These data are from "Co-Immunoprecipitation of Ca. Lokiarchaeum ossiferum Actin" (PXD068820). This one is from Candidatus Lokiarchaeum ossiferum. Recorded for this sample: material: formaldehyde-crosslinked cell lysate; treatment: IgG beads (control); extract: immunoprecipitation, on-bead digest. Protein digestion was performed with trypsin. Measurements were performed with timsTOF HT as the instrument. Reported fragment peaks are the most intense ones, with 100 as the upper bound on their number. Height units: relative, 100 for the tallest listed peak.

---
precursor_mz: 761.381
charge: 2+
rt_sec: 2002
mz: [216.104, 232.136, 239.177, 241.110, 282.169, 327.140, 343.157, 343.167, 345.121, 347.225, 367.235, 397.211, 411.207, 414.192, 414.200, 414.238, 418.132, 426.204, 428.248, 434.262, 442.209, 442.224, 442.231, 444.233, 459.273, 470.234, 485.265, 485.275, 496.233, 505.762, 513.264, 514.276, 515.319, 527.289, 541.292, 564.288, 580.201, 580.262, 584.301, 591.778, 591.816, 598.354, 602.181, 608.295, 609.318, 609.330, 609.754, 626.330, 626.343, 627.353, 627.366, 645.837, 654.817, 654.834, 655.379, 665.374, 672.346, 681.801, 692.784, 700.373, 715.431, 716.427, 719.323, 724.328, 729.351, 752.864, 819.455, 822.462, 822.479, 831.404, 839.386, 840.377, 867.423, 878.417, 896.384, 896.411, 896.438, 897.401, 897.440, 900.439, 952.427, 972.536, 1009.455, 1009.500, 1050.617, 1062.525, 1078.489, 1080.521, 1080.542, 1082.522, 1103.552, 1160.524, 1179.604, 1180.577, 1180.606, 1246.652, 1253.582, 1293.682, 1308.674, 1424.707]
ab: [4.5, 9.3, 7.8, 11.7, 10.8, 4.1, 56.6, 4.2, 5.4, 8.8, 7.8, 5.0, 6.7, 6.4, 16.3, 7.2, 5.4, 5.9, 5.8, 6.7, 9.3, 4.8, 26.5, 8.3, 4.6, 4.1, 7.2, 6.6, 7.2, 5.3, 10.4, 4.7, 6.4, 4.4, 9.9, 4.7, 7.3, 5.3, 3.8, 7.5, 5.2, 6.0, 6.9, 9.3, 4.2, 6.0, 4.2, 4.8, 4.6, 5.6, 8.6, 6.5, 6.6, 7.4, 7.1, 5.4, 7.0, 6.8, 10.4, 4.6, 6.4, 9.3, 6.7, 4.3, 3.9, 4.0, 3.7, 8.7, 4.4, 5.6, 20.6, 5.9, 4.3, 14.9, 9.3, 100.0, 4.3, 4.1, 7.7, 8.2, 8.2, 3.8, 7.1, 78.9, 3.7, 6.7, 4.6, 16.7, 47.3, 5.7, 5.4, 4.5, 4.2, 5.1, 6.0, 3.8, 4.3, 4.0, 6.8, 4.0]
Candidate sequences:
#1 VDQVAIGSCTNSSLK, very strong, 99%
Cleavages seen: 7 of 14 | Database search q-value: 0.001 | Source protein: 3-isopropylmalate dehydratase large subunit (NEF87_000074, A0ABY6HMI2) | Protein positions: 320-334 | Species: Candidatus Lokiarchaeum | Residues whose order the peaks leave open: V1-Q3, S8-N11, S13-K15
Peak assignments: 343.157 is b3, 347.225 is y3, 434.262 is y4, 442.231 is b4, 496.233 is b5-NH3, 513.264 is b5, 598.354 is a6, 609.330 is b6-NH3, 626.343 is b6, 665.374 is b7-H2O, 752.864 is p-NH3++, 839.386 is y8, 878.417 is y9-H2O, 896.411 is y9, 1009.500 is y10, 1062.525 is y11-H2O, 1080.542 is y11, 1179.604 is y12, 1180.606 is y12 13C